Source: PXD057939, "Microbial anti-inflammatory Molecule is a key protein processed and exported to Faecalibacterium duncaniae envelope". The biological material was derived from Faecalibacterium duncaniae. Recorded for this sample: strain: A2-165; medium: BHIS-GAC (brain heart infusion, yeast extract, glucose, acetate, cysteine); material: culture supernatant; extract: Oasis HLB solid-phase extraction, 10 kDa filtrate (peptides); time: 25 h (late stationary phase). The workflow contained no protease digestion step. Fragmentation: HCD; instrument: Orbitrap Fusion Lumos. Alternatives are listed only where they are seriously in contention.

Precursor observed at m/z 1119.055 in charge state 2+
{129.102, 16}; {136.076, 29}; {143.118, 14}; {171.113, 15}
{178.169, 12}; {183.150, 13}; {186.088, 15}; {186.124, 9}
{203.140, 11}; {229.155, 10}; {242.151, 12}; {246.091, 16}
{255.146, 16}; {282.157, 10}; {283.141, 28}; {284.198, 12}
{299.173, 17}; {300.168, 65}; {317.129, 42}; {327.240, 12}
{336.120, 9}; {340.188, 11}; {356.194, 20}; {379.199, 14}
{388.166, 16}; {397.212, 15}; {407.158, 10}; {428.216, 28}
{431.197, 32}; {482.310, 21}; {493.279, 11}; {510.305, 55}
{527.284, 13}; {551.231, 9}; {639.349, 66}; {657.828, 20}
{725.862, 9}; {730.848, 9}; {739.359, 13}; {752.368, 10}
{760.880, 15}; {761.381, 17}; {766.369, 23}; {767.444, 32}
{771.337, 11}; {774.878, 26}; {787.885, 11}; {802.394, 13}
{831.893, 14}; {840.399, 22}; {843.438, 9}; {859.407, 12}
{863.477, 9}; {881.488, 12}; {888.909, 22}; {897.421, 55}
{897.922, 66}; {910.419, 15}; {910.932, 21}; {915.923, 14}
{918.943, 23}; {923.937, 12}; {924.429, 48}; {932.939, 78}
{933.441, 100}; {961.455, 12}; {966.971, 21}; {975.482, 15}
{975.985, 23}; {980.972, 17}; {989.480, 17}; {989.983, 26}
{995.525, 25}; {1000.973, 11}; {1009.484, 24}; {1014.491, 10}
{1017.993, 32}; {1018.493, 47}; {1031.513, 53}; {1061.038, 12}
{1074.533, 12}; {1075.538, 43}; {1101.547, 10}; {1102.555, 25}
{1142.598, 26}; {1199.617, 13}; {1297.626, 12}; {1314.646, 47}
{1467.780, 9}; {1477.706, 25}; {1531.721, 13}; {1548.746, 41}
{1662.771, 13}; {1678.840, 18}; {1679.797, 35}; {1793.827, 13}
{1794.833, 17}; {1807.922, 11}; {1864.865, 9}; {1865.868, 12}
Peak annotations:
y2 +IA: 203.140
b2 +KG: 186.124
b3 +N: 300.168
b5 +PI: 510.305
b6 +E: 639.349
b7 +K: 767.444
b8 +N: 881.488
b9 +N: 995.525
b10 +F: 1142.598
b11 +G: 1199.617
b12 +D: 1314.646
b12++: 657.828
b13 +Y: 1477.706
b13++: 739.359
b14 +A: 1548.746
b14++: 774.878
b15 +M: 1679.797
b15++: 840.399
b16 +N: 1793.827
b16++: 897.421
b17 +A: 1864.865
b17++: 932.939
b18++ +L: 989.480
b19++ +G: 1017.993
b20++ +I: 1074.533
y3-H2O: 242.151
b3-H2O: 282.157
b3-NH3: 283.141
b5-NH3: 493.279
b8-H2O: 863.477
b12-NH3: 1297.626
b13-NH3++: 730.848
b14-NH3: 1531.721
b14-NH3++: 766.369
b15-NH3: 1662.771
b16-NH3++: 888.909
b17-H2O++: 923.937
b17-NH3++: 924.429
b18-NH3++: 980.972
b19-NH3++: 1009.484
a5: 482.310
int LG-CO: 143.118
int LG: 171.113
int NA: 186.088
int MN: 246.091
int LGI: 284.198
int NAL: 299.173
int AMN: 317.129
int GDY: 336.120
int PIE: 340.188
int NALG: 356.194
int AMNA: 388.166
int GDYA: 407.158
imm(Y): 136.076
b16++ M+1: 897.922
b17++ M+1: 933.441
b18++ M+1: 989.983
b19++ M+1: 1018.493
b16 M+1: 1794.833
b17 M+1: 1865.868
Top hit: KGNPIEKNNFGDYAMNALGIA 99%
Modifications: none
Chemical formula: C98H153N27O31S
Calculated monoisotopic mass: 2236.0947 Da
Share of listed intensity explained: 70%
Bond coverage: 18 of 20
Organism: Faecalibacterium duncaniae
Measured neutral mass: 2236.095 Da
Order not shown by the fragments: K1-G2, P4-I5